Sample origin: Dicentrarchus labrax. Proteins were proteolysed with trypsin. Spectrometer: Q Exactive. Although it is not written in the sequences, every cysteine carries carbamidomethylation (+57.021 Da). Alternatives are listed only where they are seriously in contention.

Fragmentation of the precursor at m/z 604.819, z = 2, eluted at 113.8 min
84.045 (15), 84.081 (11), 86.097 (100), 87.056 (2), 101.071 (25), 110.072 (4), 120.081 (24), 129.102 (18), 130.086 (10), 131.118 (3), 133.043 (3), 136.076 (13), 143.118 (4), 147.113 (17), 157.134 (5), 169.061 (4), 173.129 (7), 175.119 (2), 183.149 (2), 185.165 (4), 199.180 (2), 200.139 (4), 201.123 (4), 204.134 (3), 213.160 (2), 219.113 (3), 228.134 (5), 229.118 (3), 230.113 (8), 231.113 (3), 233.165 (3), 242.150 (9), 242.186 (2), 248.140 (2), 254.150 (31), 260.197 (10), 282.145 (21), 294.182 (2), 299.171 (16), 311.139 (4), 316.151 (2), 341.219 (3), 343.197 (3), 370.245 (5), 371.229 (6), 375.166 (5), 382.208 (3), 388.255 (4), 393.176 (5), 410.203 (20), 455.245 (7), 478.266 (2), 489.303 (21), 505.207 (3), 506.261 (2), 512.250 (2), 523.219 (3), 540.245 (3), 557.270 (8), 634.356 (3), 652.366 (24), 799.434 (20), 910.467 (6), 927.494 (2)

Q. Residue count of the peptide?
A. A total of 10 residues.

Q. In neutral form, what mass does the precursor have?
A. By the relation M = (m/z − 1.00728) × 2, M is 1207.623 Da.

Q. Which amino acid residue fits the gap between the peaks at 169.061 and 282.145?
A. For a gap of 113.084, the match is leucine or isoleucine (L/I), with residue mass 113.084.

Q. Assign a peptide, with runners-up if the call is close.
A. [Gln->pyro-Glu]-QGIQFYTQIK, almost certain

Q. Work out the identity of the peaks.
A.
m/z 84.05: a1
m/z 84.08: imm K-NH3
m/z 86.10: imm L/I
m/z 101.07: imm Q
m/z 120.08: imm F
m/z 129.10: y1-H2O
m/z 130.09: y1-NH3
m/z 136.08: imm Y
m/z 147.11: y1
m/z 169.06: b2
m/z 230.11: internal TQ
m/z 242.15: internal IQ
m/z 242.19: y2-H2O
m/z 254.15: a3
m/z 260.20: y2
m/z 282.15: b3
m/z 299.17: internal GIQ
m/z 311.14: internal FY
m/z 343.20: internal TQI
m/z 370.25: y3-H2O
m/z 371.23: y3-NH3
m/z 382.21: a4
m/z 388.26: y3
m/z 393.18: b4-NH3
m/z 410.20: b4
m/z 455.25: y7-H2O++
m/z 489.30: y4
m/z 506.26: internal YTQI
m/z 540.25: b5-NH3
m/z 557.27: b5
m/z 634.36: y5-H2O
m/z 652.37: y5
m/z 799.43: y6
m/z 910.47: y7-NH3
m/z 927.49: y7